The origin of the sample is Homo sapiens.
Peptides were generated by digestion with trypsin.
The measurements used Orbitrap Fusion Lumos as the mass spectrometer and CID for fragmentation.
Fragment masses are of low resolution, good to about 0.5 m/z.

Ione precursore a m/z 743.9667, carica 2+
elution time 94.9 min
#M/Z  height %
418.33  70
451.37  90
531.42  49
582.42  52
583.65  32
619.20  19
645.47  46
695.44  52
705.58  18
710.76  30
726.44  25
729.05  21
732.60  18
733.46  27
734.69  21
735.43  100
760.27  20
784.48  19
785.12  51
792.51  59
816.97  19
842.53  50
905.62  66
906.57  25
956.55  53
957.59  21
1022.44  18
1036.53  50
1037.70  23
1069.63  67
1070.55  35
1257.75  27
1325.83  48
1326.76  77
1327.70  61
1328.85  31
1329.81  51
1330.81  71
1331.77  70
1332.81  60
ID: (tmtpro)-LLNFLMK(tmtpro)
Assignment confidence: confident
Next best: -
PTMs: a TMTpro tag on the N-terminus and a TMTpro tag on K7; Molecular formula: C58[13C]14H121N11[15N]4O15S; Intensity explained: 46%
Fragment ions: b(1) (418.33), y(1) (451.37), b(2) (531.42), y(2) (582.42), b(3) (645.47), y(3) (695.44), b(4) (792.51), y(4) (842.53), b(5) (905.62), b(5) isotope (906.57), y(5) (956.55), y(5) isotope (957.59), b(6) (1036.53), b(6) isotope (1037.70), y(6) (1069.63), y(6) isotope (1070.55)